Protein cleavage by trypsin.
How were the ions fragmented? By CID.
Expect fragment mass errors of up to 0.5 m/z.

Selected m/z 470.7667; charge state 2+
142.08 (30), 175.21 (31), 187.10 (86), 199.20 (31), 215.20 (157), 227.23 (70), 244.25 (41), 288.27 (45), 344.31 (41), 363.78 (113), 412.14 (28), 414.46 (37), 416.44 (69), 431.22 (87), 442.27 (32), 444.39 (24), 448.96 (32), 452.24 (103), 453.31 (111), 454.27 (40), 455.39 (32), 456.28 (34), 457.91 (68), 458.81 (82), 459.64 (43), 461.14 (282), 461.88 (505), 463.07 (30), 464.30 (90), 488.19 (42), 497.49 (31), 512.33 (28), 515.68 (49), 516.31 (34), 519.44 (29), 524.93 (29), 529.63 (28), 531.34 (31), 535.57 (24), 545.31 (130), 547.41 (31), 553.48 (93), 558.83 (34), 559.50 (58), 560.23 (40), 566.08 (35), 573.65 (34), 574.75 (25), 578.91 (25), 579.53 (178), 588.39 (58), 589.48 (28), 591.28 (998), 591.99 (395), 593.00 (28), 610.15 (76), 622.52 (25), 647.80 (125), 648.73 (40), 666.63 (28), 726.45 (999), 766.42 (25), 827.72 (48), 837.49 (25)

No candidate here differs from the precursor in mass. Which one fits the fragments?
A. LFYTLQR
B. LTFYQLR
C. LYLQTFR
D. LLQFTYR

Answer: B

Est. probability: 0.98
Ion assignments:
ion	m/z
y1	175.21
a2	187.10
b2	215.20
y2	288.27
b3-H2O	344.31
y5++	363.78
y3	416.44
p-H2O++	461.88
y4	579.53
y5	726.45
b6	766.42
y6	827.72